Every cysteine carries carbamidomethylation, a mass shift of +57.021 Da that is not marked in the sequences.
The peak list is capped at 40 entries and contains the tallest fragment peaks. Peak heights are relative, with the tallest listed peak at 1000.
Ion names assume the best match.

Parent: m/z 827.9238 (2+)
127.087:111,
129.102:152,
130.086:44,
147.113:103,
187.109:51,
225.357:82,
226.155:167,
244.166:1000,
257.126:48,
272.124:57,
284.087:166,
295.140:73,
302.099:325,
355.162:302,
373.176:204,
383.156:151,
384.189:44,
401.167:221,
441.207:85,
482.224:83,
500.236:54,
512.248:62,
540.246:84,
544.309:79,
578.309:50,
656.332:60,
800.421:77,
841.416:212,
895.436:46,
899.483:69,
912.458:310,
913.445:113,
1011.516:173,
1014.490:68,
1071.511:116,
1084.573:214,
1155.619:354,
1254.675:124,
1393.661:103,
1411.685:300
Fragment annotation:
y1: 147.113
y2: 244.166
y5: 544.309
y7: 800.421
y10: 1084.573
y11: 1155.619
y11++: 578.309
y12: 1254.675
b3: 302.099
b4: 401.167
b5: 500.236
b14: 1411.685
y1-H2O: 129.102
y1-NH3: 130.086
y2-H2O: 226.155
b3-H2O: 284.087
b4-H2O: 383.156
b5-H2O: 482.224
b14-H2O: 1393.661
internal-QQ: 257.126
internal-GDV: 272.124
Proposed peptide: EGDVVAGQVQQGKDPK
How sure: 0.99
Mods: none | Formula: C69H115N21O26 | Theoretical neutral mass: 1653.8322 Da | Matched intensity: 63% | Cleavages seen: 8 of 15 | Neutral mass: 1653.833 Da | Residues whose order the peaks leave open: E1-D3, G7-V9, G12-D14

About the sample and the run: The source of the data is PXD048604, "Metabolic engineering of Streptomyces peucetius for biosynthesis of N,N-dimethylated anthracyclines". The biological material was derived from Streptomyces peucetius subsp. caesius. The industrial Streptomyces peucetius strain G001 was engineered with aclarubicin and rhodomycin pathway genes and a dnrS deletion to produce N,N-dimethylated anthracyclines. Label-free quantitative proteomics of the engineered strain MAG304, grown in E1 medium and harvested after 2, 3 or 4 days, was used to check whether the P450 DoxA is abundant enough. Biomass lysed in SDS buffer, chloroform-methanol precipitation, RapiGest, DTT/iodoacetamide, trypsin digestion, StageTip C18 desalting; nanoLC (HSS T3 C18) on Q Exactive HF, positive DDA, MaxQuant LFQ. The protease here was trypsin. MS instrument: Q Exactive HF | fragmentation: HCD.